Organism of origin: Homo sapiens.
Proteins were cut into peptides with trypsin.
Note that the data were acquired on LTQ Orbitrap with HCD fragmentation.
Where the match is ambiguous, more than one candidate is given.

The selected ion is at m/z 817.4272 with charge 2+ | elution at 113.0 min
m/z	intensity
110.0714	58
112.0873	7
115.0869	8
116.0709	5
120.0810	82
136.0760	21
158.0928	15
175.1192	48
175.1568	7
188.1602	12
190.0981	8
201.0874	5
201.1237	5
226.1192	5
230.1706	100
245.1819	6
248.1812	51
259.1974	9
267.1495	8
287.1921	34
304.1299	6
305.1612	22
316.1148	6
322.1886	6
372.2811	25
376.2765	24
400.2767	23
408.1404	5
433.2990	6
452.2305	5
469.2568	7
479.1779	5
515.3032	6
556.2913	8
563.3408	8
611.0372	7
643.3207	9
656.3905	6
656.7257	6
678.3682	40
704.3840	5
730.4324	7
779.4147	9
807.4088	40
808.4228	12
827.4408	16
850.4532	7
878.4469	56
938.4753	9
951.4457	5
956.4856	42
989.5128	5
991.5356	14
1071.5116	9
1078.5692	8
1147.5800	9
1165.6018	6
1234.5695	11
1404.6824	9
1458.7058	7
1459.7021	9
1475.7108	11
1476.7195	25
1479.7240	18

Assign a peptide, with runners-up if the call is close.
[TMT6plex]-GIYDEAISSFFR, confident, 99%

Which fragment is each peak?
230.1706: tag ion; 120.0810: Imm-F; 878.4469: b6+; 175.1192: y1+; 956.4856: y8+; 678.3682: b4+; 807.4088: b5+; 287.1921: b1+; 372.2811: a2+; 400.2767: b2+; 305.1612: y2-NH3+; 136.0760: Imm-Y; 827.4408: y7+; 158.0928: y1-NH3+; 991.5356: b7+; 808.4228: p-H2O++; 1234.5695: y10+; 259.1974: a1+; 1071.5116: y9+; 779.4147: a5+; 643.3207: y5+; 938.4753: y8-H2O+; 1147.5800: b9-H2O+; 563.3408: b3+; 1078.5692: b8+; 556.2913: y4+; 850.4532: a6+; 469.2568: y3+; 112.0873: Imm-R-NH3; 316.1148: int. DEA; 322.1886: y2+; 1165.6018: b9+; 479.1779: int. YDEA; 201.1237: int. IS; 408.1404: int. YDE; 201.0874: int. EA; 452.2305: y3-NH3+

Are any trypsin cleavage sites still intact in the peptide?
There are none.